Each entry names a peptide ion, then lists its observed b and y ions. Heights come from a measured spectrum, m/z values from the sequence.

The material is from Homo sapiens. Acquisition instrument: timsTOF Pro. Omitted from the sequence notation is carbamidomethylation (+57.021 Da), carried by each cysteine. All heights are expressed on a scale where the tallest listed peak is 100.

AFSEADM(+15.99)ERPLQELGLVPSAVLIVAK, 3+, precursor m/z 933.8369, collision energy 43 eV
219.113 13 b2
306.145 11 b3
317.218 1 y3
430.302 6 y4
435.187 11 b4
449.292 59 y9++
498.826 15 y10++
506.225 7 b5
527.219 11 b9++
543.386 6 y5
575.745 10 b10++
621.251 1 b6
632.287 14 b11++
642.455 14 y6
696.317 9 b12++
713.492 8 y7
760.838 40 b13++
768.287 10 b7
768.972 3 y15++
800.524 5 y8
817.380 8 b14++
845.891 31 b15++
874.040 9 y17++
897.329 4 b8
897.577 100 y9
902.433 9 b16++
951.967 8 b17++
952.091 7 y18++
996.645 22 y10
1016.612 3 y19++
1053.431 11 b9
1090.130 9 y20++
1109.729 3 y11
1147.643 6 y21++
1166.751 11 y12
1183.162 10 y22++
1247.683 2 y23++
1263.567 3 b11
1291.199 9 y24++
1291.680 7 b24++
1408.877 1 y14
1520.669 7 b13
1690.774 6 b15

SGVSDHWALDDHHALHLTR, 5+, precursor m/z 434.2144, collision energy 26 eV
355.719 11 y6++
389.251 100 y3
424.248 95 y7++
492.778 82 y8++
526.310 56 y4
550.291 62 y9++
607.805 58 y10++
639.394 84 y5
664.347 79 y11++
710.431 80 y6
847.490 46 y7

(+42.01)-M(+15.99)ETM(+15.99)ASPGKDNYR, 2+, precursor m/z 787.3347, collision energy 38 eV
190.053 51 b1
319.096 77 b2
420.144 68 b3
452.225 74 y3
567.179 68 b4
567.252 67 y4
638.216 69 b5
695.347 59 y5
725.248 29 b6
752.369 25 y6
849.421 100 y7
936.453 46 y8
1007.490 60 y9
1122.444 24 b10
1154.526 83 y10
1255.574 53 y11
1384.616 25 y12

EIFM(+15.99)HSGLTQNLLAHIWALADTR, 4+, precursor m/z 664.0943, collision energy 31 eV
462.231 53 y4
541.791 53 y9++
575.315 51 y5
633.851 62 y11++
646.352 38 y6
694.337 53 b12++
747.415 58 y13++
811.444 100 y14++
832.431 43 y7
861.968 21 y15++
945.515 32 y8
1082.574 38 y9

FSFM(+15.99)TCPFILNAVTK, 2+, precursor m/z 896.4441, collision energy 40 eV
248.160 50 y2
347.229 55 y3
382.176 44 b3
418.266 46 y4
529.212 69 b4
532.309 100 y5
630.259 31 b5
645.393 82 y6
758.477 18 y7
790.290 33 b6
887.343 45 b7
905.545 31 y8
1002.598 56 y9
1147.495 21 b9
1162.629 39 y10
1260.579 7 b10
1263.677 39 y11

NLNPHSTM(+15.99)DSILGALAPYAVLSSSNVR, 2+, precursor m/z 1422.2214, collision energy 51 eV
475.262 100 y4
649.326 63 y6
762.410 29 y7
861.479 77 y8
932.516 56 y9
1263.669 12 y12
1339.631 50 b12
1376.753 30 y13
1580.774 34 b15